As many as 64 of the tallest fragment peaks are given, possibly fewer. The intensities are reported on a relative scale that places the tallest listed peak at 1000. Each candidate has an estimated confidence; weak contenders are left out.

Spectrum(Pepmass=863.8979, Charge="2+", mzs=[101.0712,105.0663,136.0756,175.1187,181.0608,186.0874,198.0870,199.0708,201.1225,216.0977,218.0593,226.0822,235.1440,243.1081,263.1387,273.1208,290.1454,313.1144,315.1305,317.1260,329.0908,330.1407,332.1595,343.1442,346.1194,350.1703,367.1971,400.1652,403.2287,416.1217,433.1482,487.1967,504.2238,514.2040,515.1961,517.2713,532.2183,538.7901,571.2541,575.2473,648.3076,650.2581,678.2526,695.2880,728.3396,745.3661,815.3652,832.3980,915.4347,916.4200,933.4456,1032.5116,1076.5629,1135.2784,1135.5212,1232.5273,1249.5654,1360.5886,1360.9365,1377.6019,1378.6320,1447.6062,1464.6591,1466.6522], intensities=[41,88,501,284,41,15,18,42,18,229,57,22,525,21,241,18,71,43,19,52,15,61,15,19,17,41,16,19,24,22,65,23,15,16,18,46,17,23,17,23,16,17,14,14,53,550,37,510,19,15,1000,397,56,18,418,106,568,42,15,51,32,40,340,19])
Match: YVSQNCVTSPMNIDR (confident)
Chemical formula: C71H115N21O25S2
Error: -0.1 ppm
Protein's organism: Homo sapiens
Precursor neutral mass: 1725.781 Da
Residues the ladder does not order: Y1-V2
Peaks accounted for: 101.0712 [immonium Q]; 136.0756 [immonium Y]; 175.1187 [y1]; 198.0870 [int. SQ-18]; 201.1225 [int. VT]; 216.0977 [int. SQ]; 218.0593 [int. NC]; 235.1440 [a2]; 243.1081 [int. QN]; 263.1387 [b2]; 273.1208 [y2-17]; 290.1454 [y2]; 317.1260 [int. NCV]; 330.1407 [int. SQN]; 332.1595 [b3-18]; 343.1442 [int. PMN]; 346.1194 [int. QNC]; 350.1703 [b3]; 403.2287 [y3]; 433.1482 [int. SQNC]; 517.2713 [y4]; 571.2541 [int. PMNID]; 575.2473 [b5-17]; 648.3076 [y5]; 678.2526 [b6-17]; 728.3396 [y6-17]; 745.3661 [y6]; 815.3652 [y7-17]; 832.3980 [y7]; 915.4347 [y8-18]; 916.4200 [y8-17]; 933.4456 [y8]; 1032.5116 [y9]; 1135.5212 [y10]; 1232.5273 [y11-17]; 1249.5654 [y11]; 1360.5886 [y12-17]; 1464.6591 [y13]

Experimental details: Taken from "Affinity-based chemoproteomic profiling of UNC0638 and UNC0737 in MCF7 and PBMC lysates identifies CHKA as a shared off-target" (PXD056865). Source species: Homo sapiens. Conditions of this sample: strain: MCF7; material: whole cell lysate; extract: affinity pull-down on immobilised UNC0965 (biotinylated UNC0638). Digestion was done with trypsin. Measured on Q Exactive. Fragment m/z values are singly charged equivalents where a charge could be assigned, and as recorded otherwise.